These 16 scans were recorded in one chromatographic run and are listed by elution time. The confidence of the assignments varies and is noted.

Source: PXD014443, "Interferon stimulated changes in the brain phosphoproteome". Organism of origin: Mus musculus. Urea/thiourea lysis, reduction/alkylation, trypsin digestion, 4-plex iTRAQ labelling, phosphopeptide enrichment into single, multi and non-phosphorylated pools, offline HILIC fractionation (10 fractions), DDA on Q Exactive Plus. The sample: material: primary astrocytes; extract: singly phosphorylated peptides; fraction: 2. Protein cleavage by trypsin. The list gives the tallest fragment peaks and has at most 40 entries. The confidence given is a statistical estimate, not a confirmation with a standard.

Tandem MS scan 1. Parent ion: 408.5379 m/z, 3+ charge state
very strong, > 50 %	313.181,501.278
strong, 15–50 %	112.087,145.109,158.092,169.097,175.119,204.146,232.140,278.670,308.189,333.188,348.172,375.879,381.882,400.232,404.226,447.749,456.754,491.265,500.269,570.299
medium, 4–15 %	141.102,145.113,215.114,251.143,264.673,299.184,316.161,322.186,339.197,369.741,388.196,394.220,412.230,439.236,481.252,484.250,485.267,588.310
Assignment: (+144.10)-SPARS(+79.97)PATGR, 0.95
Calculated mass: 1222.5941 Da
Precursor error: -1.8 ppm
Precursor neutral mass: 1222.592 Da
Stretches of unproven order: P2-A3, T8-G9
Assigned peaks: immonium R-NH3 = 112.087 | int PA-CO = 141.102 | tag ion = 145.109 | y1-NH3 = 158.092 | int PA = 169.097 | y1 = 175.119 | a1 = 204.146 | y2-NH3 = 215.114 | b1 = 232.140 | y5²⁺ = 251.143 | b4²⁺ = 278.670 | b5-H3PO4²⁺ = 313.181 | y3-NH3 = 316.161 | y3 = 333.188 | prec-H3PO4³⁺ = 375.879 | b3 = 400.232 | y4 = 404.226 | b8-H3PO4²⁺ = 447.749 | y5-NH3 = 484.250 | y5 = 501.278 | y6-H3PO4 = 570.299

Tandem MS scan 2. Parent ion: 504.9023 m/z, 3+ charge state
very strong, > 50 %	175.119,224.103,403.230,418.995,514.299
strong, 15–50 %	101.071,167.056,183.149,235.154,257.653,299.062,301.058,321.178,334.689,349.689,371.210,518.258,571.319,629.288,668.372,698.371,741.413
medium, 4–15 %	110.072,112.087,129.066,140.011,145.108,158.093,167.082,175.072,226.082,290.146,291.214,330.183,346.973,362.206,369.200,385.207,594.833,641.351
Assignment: (+144.10)-RVS(+79.97)GDGAQDLDR, 0.99
Calculated mass: 1511.6851 Da
Precursor error: -0.0 ppm
Precursor neutral mass: 1511.685 Da
Stretches of unproven order: R1-Q8
Assigned peaks: immonium Q = 101.071 | immonium R-NH3 = 112.087 | tag ion = 145.108 | y1-NH3 = 158.093 | y1 = 175.119 | b3-H3PO4²⁺ = 235.154 | y2 = 290.146 | b5-H3PO4²⁺ = 321.178 | b6-H3PO4²⁺ = 349.689 | b7-H3PO4²⁺ = 385.207 | y3 = 403.230 | y4 = 518.258 | y5-NH3 = 629.288 | b5-H3PO4 = 641.351 | b6-H3PO4 = 698.371

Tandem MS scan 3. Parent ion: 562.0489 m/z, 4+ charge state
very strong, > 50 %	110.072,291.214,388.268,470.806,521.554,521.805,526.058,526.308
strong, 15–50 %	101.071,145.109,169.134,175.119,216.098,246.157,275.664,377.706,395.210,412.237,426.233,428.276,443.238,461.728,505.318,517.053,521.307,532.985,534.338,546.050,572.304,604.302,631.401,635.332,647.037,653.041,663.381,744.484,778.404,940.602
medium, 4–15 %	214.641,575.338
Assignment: (+144.10)-TNTM(+15.99)NGSK(+144.10)S(+79.97)PVISRPK(+144.10), 0.80 / (+144.10)-TNT(+79.97)M(+15.99)NGSK(+144.10)SPVISRPK(+144.10), 0.10 / something unlisted, 0.10
Precursor neutral mass: 2244.166 Da
Assigned peaks (best match): tag ion = 145.109 | b1 = 246.157 | y1 = 291.214 | y2 = 388.268 | b3-H2O = 443.238 | y7²⁺ = 470.806 | y8-H3PO4²⁺ = 505.318 | prec-CH4SO⁴⁺ = 546.050 | b9-H3PO4²⁺ = 604.302 | y4 = 631.401 | y5 = 744.484 | y7 = 940.602

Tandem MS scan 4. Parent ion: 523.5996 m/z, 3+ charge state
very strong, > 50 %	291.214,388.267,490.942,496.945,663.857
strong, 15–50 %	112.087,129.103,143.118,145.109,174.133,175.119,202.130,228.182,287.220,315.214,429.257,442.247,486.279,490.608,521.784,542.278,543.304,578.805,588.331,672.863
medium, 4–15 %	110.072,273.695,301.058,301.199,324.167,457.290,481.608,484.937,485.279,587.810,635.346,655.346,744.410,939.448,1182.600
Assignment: (+144.10)-GINGGPSRMS(+79.97)PK(+144.10), 0.99
Calculated mass: 1567.7785 Da
Precursor error: -1.0 ppm
Precursor neutral mass: 1567.777 Da
Stretches of unproven order: P6-R8, M9-S10
Assigned peaks: immonium R-NH3 = 112.087 | tag ion = 145.109 | a1 = 174.133 | b1 = 202.130 | a2 = 287.220 | y1 = 291.214 | b2 = 315.214 | y2 = 388.267 | b3 = 429.257 | b8²⁺ = 442.247 | y3-H3PO4 = 457.290 | b4 = 486.279 | prec-H3PO4³⁺ = 490.942 | y9-H3PO4²⁺ = 521.784 | b10-H3PO4²⁺ = 542.278 | b5 = 543.304 | y10-H3PO4²⁺ = 578.805 | y4-H3PO4 = 588.331 | y11-H3PO4²⁺ = 635.346

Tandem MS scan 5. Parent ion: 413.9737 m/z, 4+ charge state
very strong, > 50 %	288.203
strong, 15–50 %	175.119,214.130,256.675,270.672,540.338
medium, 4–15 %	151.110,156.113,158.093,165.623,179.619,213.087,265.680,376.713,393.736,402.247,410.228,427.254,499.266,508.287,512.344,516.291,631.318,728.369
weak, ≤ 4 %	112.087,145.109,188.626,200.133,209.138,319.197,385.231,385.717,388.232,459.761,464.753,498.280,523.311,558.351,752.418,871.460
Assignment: (+144.10)-RGS(+79.97)LPDQK(+144.10)DLR, 0.99
Calculated mass: 1651.8651 Da
Precursor error: +0.4 ppm
Precursor neutral mass: 1651.866 Da
Stretches of unproven order: S3-L4, Q7-D9
Assigned peaks: immonium R-NH3 = 112.087 | tag ion = 145.109 | b1²⁺ = 151.110 | y1-NH3 = 158.093 | y1 = 175.119 | b2²⁺ = 179.619 | int PD = 213.087 | b3-H3PO4²⁺ = 214.130 | b4-H3PO4²⁺ = 270.672 | y2 = 288.203 | b5-H3PO4²⁺ = 319.197 | b6-H3PO4²⁺ = 376.713 | int K(+144.10)D = 388.232 | y5-NH3²⁺ = 393.736 | y5²⁺ = 402.247 | b3-H3PO4 = 427.254 | y6²⁺ = 459.761 | y7²⁺ = 508.287 | int DQK(+144.10) = 516.291 | b4-H3PO4 = 540.338 | int DQK(+144.10)D = 631.318 | int PDQK(+144.10)D = 728.369 | b6-H3PO4 = 752.418

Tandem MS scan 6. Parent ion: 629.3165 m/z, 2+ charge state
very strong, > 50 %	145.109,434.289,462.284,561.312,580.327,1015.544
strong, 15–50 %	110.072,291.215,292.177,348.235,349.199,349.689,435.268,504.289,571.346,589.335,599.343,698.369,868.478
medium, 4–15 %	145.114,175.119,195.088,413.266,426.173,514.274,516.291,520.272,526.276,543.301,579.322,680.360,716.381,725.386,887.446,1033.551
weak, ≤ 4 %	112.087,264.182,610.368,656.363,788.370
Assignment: (+144.10)-FGLHGS(+79.97)SGK(+144.10), 0.98
Calculated mass: 1256.6158 Da
Precursor error: +2.1 ppm
Precursor neutral mass: 1256.618 Da
Stretches of unproven order: none
Assigned peaks: immonium H = 110.072 | tag ion = 145.109 | int HG = 195.088 | a1 = 264.182 | y1 = 291.215 | b1 = 292.177 | y2 = 348.235 | b2 = 349.199 | y6-H3PO4²⁺ = 349.689 | a3 = 434.289 | y3 = 435.268 | b3 = 462.284 | y4-H3PO4 = 504.289 | y5-H3PO4 = 561.312 | a4 = 571.346 | prec-H3PO4²⁺ = 580.327 | b4 = 599.343 | b5 = 656.363 | y6-H3PO4 = 698.369 | b6-H3PO4 = 725.386 | y8-H3PO4 = 868.478

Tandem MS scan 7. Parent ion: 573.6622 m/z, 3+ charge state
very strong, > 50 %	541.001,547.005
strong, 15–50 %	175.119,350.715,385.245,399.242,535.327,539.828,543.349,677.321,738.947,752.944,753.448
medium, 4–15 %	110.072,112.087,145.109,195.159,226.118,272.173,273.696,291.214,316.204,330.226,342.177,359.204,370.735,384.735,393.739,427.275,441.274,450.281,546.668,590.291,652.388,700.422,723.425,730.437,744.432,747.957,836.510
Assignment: (+144.10)-GK(+144.10)S(+79.97)PQLALRQPR, 0.90
Calculated mass: 1717.9596 Da
Precursor error: +3.0 ppm
Precursor neutral mass: 1717.965 Da
Stretches of unproven order: G1-S3, P4-Q5, A7-Q10
Assigned peaks: immonium R-NH3 = 112.087 | tag ion = 145.109 | y1 = 175.119 | y2 = 272.173 | y6²⁺ = 370.735 | b5-H3PO4²⁺ = 384.735 | y7²⁺ = 427.275 | b6-H3PO4²⁺ = 441.274 | y9²⁺ = 539.828 | prec-H3PO4³⁺ = 541.001 | b3-H3PO4 = 543.349 | y5-NH3 = 652.388 | y6-NH3 = 723.425 | y7-NH3 = 836.510

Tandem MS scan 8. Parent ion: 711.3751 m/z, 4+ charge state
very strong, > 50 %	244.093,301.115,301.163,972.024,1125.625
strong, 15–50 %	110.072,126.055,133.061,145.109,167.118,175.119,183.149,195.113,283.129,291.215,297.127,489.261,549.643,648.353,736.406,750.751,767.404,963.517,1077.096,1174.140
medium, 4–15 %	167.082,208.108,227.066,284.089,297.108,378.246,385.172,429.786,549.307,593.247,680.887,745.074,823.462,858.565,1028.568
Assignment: (+144.10)-SS(+79.97)PPPPLPAEERPGTK(+144.10)GPETASK(+144.10), 0.75 / (+144.10)-S(+79.97)SPPPPLPAEERPGTK(+144.10)GPETASK(+144.10), 0.15
Precursor neutral mass: 2841.471 Da
Assigned peaks (best match): tag ion = 145.109 | int PP-CO = 167.118 | int PP = 195.113 | y1 = 291.215 | b2-H3PO4 = 301.163 | y2 = 378.246 | int GPET = 385.172 | y13³⁺ = 549.307 | y13³⁺+i = 549.643 | b4 = 593.247 | y16³⁺ = 648.353 | y11²⁺ = 680.887 | y19³⁺ = 750.751 | y13²⁺ = 823.462 | y16-NH3²⁺ = 963.517 | y16²⁺ = 972.024 | y17²⁺ = 1028.568 | y18²⁺ = 1077.096 | y19²⁺ = 1125.625 | y20²⁺ = 1174.140

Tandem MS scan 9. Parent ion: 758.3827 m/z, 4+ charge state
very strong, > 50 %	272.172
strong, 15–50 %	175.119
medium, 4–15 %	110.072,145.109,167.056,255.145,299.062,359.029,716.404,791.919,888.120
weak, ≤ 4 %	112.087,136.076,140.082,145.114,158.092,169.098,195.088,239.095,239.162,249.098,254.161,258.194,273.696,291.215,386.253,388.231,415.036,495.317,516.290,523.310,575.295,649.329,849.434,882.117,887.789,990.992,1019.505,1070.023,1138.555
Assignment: (+144.10)-LQHTGPADDGATRS(+79.97)PSIDSIQK(+144.10)DPR, 0.40 / (+144.10)-LQHT(+79.97)GPADDGATRSPSIDSIQK(+144.10)DPR, 0.20 / (+144.10)-LQHTGPADDGATRSPS(+79.97)IDSIQK(+144.10)DPR, 0.10 / (+144.10)-LQHTGPADDGATRSPSIDS(+79.97)IQK(+144.10)DPR, 0.10 / something unlisted, 0.20
Precursor neutral mass: 3029.502 Da
Assigned peaks (best match): immonium H = 110.072 | immonium R-NH3 = 112.087 | tag ion = 145.109 | y1-NH3 = 158.092 | int PA = 169.098 | y1 = 175.119 | y2-H2O = 254.161 | y2-NH3 = 255.145 | b1 = 258.194 | y2 = 272.172 | b2 = 386.253 | int K(+144.10)D = 388.231 | a3 = 495.317 | int QK(+144.10)D = 516.290 | b3 = 523.310

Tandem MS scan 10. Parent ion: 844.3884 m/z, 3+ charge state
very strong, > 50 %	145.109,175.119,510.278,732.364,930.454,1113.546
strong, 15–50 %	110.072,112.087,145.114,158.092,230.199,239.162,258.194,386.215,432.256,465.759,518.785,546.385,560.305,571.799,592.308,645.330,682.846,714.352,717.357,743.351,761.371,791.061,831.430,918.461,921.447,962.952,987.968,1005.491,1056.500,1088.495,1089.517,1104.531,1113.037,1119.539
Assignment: (+144.10)-IHDLREQM(+15.99)MNSSVSSGS(+79.97)GSLR, 0.80 / (+144.10)-IHDLREQM(+15.99)MNSSVSS(+79.97)GSGSLR, 0.15
Precursor neutral mass: 2530.143 Da
Assigned peaks (best match): immonium H = 110.072 | immonium R-NH3 = 112.087 | tag ion = 145.109 | y1-NH3 = 158.092 | y1 = 175.119 | a1 = 230.199 | b1 = 258.194 | y4 = 432.256 | b3 = 510.278 | b7²⁺ = 518.785 | b8²⁺ = 592.308 | y7-H3PO4 = 645.330 | y8-H3PO4 = 732.364 | y9-H3PO4 = 831.430 | y10-H3PO4 = 918.461 | y11-H3PO4 = 1005.491 | y20-H3PO4²⁺ = 1088.495 | y12-H3PO4 = 1119.539

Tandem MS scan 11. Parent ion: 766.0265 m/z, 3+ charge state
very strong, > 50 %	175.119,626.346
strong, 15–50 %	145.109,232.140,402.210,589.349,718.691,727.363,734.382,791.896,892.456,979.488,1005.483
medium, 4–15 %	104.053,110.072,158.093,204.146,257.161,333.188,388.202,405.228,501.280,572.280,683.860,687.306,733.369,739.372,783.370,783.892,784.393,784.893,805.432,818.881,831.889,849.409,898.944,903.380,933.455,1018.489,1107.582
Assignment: (+144.10)-STS(+79.97)VDDTDK(+144.10)SSSEAIMVR, 0.99
Calculated mass: 2295.0545 Da
Precursor error: +1.4 ppm
Precursor neutral mass: 2295.058 Da
Stretches of unproven order: S11-E13, A14-I15, M16-V17
Assigned peaks: immonium M = 104.053 | tag ion = 145.109 | y1-NH3 = 158.093 | y1 = 175.119 | a1 = 204.146 | b1 = 232.140 | y2-NH3 = 257.161 | b2 = 333.188 | y3-NH3 = 388.202 | b3-H3PO4 = 402.210 | y3 = 405.228 | b4-H3PO4 = 501.280 | y5 = 589.349 | y10²⁺ = 626.346 | y11²⁺ = 683.860 | prec-H3PO4³⁺ = 733.369 | y12²⁺ = 734.382 | y13²⁺ = 791.896 | y14²⁺ = 849.409 | y8 = 892.456 | y15²⁺ = 898.944 | y16-H3PO4²⁺ = 933.455 | y9 = 979.488

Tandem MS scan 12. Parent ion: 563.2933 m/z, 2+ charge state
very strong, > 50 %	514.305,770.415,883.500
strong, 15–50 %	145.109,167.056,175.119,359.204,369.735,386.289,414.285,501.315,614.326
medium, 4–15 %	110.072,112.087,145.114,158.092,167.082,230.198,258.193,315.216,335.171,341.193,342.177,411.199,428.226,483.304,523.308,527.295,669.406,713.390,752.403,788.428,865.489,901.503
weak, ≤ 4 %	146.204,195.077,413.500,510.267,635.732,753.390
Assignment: (+144.10)-LGVSVS(+79.97)PSR, 0.99
Calculated mass: 1124.5713 Da
Precursor error: +0.7 ppm
Precursor neutral mass: 1124.572 Da
Stretches of unproven order: V5-S6, P7-S8
Assigned peaks: immonium R-NH3 = 112.087 | tag ion = 145.109 | y1-NH3 = 158.092 | y1 = 175.119 | a1 = 230.198 | b1 = 258.193 | b2 = 315.216 | y3-H2O = 341.193 | y3-NH3 = 342.177 | y3 = 359.204 | a3 = 386.289 | b3 = 414.285 | y4-H3PO4 = 428.226 | b4-H2O = 483.304 | b4 = 501.315 | prec-H3PO4²⁺ = 514.305 | y5-H3PO4 = 527.295 | y6-H3PO4 = 614.326 | b6-H3PO4 = 669.406 | y7-H3PO4 = 713.390 | y8-H3PO4 = 770.415

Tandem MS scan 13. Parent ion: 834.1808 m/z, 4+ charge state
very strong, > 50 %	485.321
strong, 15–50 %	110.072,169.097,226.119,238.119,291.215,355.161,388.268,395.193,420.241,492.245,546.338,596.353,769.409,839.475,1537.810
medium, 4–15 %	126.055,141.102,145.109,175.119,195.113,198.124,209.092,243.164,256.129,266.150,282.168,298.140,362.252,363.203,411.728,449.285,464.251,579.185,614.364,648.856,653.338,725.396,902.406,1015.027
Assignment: (+144.10)-HLEELEEK(+144.10)SAT(+79.97)PPPAEPASLPQEPPK(+144.10), 0.65 / (+144.10)-HLEELEEK(+144.10)S(+79.97)ATPPPAEPASLPQEPPK(+144.10), 0.20
Precursor neutral mass: 3332.694 Da
Assigned peaks (best match): immonium H = 110.072 | int PA-CO = 141.102 | tag ion = 145.109 | int PA = 169.097 | int PP = 195.113 | int PQ-CO = 198.124 | int PQ = 226.119 | int PAS-H2O = 238.119 | y3²⁺ = 243.164 | int PAS = 256.129 | int PPA = 266.150 | b1 = 282.168 | y1 = 291.215 | int PAE = 298.140 | int PQE = 355.161 | y5-NH3²⁺ = 363.203 | y2 = 388.268 | int PPAE = 395.193 | y6-NH3²⁺ = 411.728 | y6²⁺ = 420.241 | y3 = 485.321 | int PPPAE = 492.245 | y4-H2O = 596.353 | y4 = 614.364 | b8²⁺ = 648.856 | b4 = 653.338 | y5-NH3 = 725.396 | b11-H3PO4²⁺ = 769.409 | y6 = 839.475 | b16-H3PO4²⁺ = 1015.027 | b11-H3PO4 = 1537.810

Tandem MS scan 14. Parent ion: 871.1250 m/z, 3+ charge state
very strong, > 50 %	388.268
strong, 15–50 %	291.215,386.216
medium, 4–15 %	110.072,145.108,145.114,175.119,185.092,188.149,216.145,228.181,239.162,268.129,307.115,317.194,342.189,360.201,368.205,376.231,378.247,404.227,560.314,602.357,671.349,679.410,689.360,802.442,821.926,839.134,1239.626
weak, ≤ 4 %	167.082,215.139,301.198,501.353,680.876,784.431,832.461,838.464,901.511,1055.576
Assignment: (+144.10)-ATSPSTLVSTGPSSRS(+79.97)PATTLPK(+144.10), 0.50 / (+144.10)-ATSPSTLVS(+79.97)TGPSSRSPATTLPK(+144.10), 0.10 / (+144.10)-ATSPSTLVSTGPSS(+79.97)RSPATTLPK(+144.10), 0.10 / (+144.10)-ATSPSTLVSTGPS(+79.97)SRSPATTLPK(+144.10), 0.10 / something unlisted, 0.20
Precursor neutral mass: 2610.353 Da
Assigned peaks (best match): tag ion = 145.108 | int SP-H2O = 167.082 | int SP = 185.092 | a1 = 188.149 | int TL = 215.139 | b1 = 216.145 | y1 = 291.215 | b2 = 317.194 | a3 = 376.231 | b3-H2O = 386.216 | y2 = 388.268 | b3 = 404.227 | y3 = 501.353 | b6-H2O = 671.349 | b6 = 689.360 | b7-H2O = 784.431 | b7 = 802.442 | b16-H3PO4²⁺ = 821.926 | prec-H3PO4³⁺ = 838.464 | b8 = 901.511 | y20-H3PO4²⁺ = 1055.576

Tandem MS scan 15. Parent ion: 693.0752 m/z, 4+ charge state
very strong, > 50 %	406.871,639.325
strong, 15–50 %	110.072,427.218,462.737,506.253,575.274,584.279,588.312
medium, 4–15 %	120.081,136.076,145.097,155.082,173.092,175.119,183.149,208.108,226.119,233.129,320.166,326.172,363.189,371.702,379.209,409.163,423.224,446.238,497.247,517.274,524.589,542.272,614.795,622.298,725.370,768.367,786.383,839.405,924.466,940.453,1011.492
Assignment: (+144.10)-ETAAAHQAS(+79.97)SSPPIDAATAEPYGFR, 0.45 / (+144.10)-ETAAAHQASSS(+79.97)PPIDAATAEPYGFR, 0.40 / (+144.10)-ETAAAHQASS(+79.97)SPPIDAATAEPYGFR, 0.10
Precursor neutral mass: 2768.272 Da
Assigned peaks (best match): immonium H = 110.072 | immonium F = 120.081 | immonium Y = 136.076 | int TA-CO = 145.097 | int TA-H2O = 155.082 | int TA = 173.092 | y1 = 175.119 | y5²⁺ = 320.166 | int PID = 326.172 | b6²⁺ = 363.189 | y3 = 379.209 | int PPID = 423.224 | b7²⁺ = 427.218 | b3 = 446.238 | b8²⁺ = 462.737 | b9-H3PO4²⁺ = 497.247 | y9²⁺ = 506.253 | b4 = 517.274 | y4 = 542.272 | b11-H3PO4²⁺ = 584.279 | b5 = 588.312 | y5-NH3 = 622.298 | y5 = 639.325 | b6 = 725.370 | y6 = 768.367 | y7 = 839.405 | b8 = 924.466 | y8 = 940.453 | y9 = 1011.492

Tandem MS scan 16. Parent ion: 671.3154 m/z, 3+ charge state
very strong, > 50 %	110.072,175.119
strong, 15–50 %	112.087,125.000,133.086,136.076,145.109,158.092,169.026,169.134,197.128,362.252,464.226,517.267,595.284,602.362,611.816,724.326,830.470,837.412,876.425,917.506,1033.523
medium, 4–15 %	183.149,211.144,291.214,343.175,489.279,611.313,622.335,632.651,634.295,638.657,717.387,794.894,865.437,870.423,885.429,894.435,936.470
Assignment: (+144.10)-GFDTS(+79.97)PEHSLDLGISGR, 0.90 / (+144.10)-GFDT(+79.97)SPEHSLDLGISGR, 0.10
Calculated mass: 2010.9170 Da
Precursor error: +3.7 ppm
Precursor neutral mass: 2010.924 Da
Stretches of unproven order: G1-D3, S5-H8, G13-G16
Assigned peaks (best match): immonium H = 110.072 | immonium R-NH3 = 112.087 | tag ion = 145.109 | y1-NH3 = 158.092 | y1 = 175.119 | b3 = 464.226 | y5 = 489.279 | y6 = 602.362 | b5-H3PO4 = 634.295 | prec-H3PO4³⁺ = 638.657 | y7 = 717.387 | y13²⁺ = 724.326 | y8 = 830.470 | b16-H3PO4²⁺ = 870.423 | y9 = 917.506